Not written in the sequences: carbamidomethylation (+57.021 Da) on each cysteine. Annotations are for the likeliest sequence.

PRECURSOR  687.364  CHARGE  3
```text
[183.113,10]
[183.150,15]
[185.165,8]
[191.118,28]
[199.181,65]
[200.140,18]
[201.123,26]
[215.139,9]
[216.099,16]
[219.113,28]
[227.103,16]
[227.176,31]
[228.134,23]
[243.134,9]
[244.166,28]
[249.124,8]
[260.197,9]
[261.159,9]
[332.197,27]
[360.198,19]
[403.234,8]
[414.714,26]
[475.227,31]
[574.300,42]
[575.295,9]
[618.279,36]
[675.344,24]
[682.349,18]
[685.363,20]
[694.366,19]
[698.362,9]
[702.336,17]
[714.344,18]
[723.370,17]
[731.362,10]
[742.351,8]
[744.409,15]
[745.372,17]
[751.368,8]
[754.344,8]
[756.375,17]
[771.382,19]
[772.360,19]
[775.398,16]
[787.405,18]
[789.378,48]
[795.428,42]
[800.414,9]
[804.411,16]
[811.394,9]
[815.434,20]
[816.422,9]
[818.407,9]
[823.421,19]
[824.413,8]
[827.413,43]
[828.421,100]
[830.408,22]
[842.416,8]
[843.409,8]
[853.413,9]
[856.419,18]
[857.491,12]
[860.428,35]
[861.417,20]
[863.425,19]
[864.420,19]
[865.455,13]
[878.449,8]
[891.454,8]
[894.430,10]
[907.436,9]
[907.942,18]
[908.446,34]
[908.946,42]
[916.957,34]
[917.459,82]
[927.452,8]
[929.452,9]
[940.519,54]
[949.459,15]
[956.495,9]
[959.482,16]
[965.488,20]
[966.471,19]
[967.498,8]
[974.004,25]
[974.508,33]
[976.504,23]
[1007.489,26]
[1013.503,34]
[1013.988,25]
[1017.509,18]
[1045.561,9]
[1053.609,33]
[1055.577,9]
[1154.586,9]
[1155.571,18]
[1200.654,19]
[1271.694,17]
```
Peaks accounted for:
| m/z | ion |
|---|---|
| 360.198 | y3 |
| 475.227 | y4 |
| 574.300 | y5 |
| 675.344 | y6 |
| 789.378 | y7 |
| 860.428 | y8 |
| 1007.489 | y9 |
| 795.428 | y14(2+) |
| 917.459 | y16(2+) |
| 974.004 | y17(2+) |
| 227.176 | b2 |
| 940.519 | b8 |
| 1053.609 | b9 |
| 1200.654 | b10 |
| 1271.694 | b11 |
| 771.382 | y7-18 |
| 772.360 | y7-17 |
| 842.416 | y8-18 |
| 843.409 | y8-17 |
| 908.446 | y16-18(2+) |
| 908.946 | y16-17(2+) |
| 965.488 | y17-17(2+) |
| 199.181 | a2 |
| 332.197 | internal IFA |
| 974.508 | y17(2+) 13C |
Suggested sequence: IIEDLRAQ[Deamidated]IFANTVDNAR
Certainty: 0.95
PTMs: deamidation on Q8
Chemical formula: C89H146N26O30
Calculated monoisotopic mass: 2059.0698 Da
Share of listed intensity explained: 39%
Cleavages seen: 11 of 17
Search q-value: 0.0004
Species: Homo sapiens
Precursor neutral mass: 2059.070 Da

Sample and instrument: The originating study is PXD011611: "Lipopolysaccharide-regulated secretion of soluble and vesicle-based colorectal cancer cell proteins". Sample: Homo sapiens. Sample details: health: colorectal cancer. The protease here was trypsin. Mass spectrometer Q Exactive, fragmentation HCD.